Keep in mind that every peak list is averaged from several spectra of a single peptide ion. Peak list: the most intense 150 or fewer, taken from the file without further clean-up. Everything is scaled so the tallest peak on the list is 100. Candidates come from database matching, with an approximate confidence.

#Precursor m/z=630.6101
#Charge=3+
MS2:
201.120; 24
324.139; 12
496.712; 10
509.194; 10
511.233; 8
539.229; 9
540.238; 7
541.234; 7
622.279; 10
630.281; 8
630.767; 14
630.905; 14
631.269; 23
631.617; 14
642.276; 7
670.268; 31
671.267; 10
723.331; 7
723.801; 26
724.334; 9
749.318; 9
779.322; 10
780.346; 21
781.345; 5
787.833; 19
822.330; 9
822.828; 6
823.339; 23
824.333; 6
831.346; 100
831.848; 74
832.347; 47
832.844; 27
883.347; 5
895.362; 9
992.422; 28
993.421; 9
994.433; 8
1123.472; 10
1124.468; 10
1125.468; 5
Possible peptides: {"DLSQWHMPDGTLC(cam)DSK": "99%"}
Formula: C79H120N22O28S2 | Residues the ladder does not order: D1-L2, W5-H6, C13-K16
Fragment matches:
509.194: y_4
622.279: y_5
723.331: y_6
780.346: y_7
895.362: y_8
992.422: y_9
496.712: y_9++
1123.472: y_10
723.801: y_12++
787.833: y_13++
831.346: y_14++
779.322: y_13-NH3++
822.330: y_14-H2O++
749.318: b_6-H2O
201.120: a_2
324.139: int WH
539.229: int SQWH
781.345: y_7 13C
822.828: y_14-H2O++ 13C
831.848: y_14++ 13C
832.347: y_14++ 13C2
832.844: y_14++ 13C3
993.421: y_9 13C
994.433: y_9 13C2
1124.468: y_10 13C
1125.468: y_10 13C2

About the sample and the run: The sample derives from Zea mays. Tandem mass spectra were obtained by CID.